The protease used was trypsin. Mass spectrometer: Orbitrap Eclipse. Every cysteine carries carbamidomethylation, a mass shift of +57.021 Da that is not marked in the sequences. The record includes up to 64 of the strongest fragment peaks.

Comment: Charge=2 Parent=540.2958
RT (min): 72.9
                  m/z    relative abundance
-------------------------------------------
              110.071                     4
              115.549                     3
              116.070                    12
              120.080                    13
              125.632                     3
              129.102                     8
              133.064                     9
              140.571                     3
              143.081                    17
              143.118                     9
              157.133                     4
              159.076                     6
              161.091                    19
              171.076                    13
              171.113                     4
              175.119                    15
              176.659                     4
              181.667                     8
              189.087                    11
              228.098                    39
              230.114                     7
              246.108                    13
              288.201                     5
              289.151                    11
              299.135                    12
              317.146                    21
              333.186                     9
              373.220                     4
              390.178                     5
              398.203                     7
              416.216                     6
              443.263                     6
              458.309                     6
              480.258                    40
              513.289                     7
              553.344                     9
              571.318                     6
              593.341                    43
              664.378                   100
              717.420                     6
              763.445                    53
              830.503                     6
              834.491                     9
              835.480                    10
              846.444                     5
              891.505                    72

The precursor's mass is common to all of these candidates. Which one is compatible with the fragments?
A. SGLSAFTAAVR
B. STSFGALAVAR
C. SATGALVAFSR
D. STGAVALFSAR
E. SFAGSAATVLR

D fits best. b and y ions matched: 3 for A, 3 for B, 5 for C, 12 for D and 3 for E.

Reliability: 0.99
What each peak is: y(6) at 664.378 | y(9) at 891.505 | y(7) at 763.445 | y(5) at 593.341 | y(4) at 480.258 | b(3)-18 at 228.098 | b(4) at 317.146 | a(2) at 161.091 | y(1) at 175.119 | imm. F at 120.080 | b(2)-18 at 171.076 | b(3) at 246.108 | b(4)-18 at 299.135 | a(4) at 289.151 | b(2) at 189.087 | y(8) at 834.491 | y(3) at 333.186 | int. AV-28 at 143.118 | b(5)-18 at 398.203 | int. TGA at 230.114 | b(5) at 416.216 | int. TG at 159.076 | y(7)-18^2+ at 373.220 | int. AV at 171.113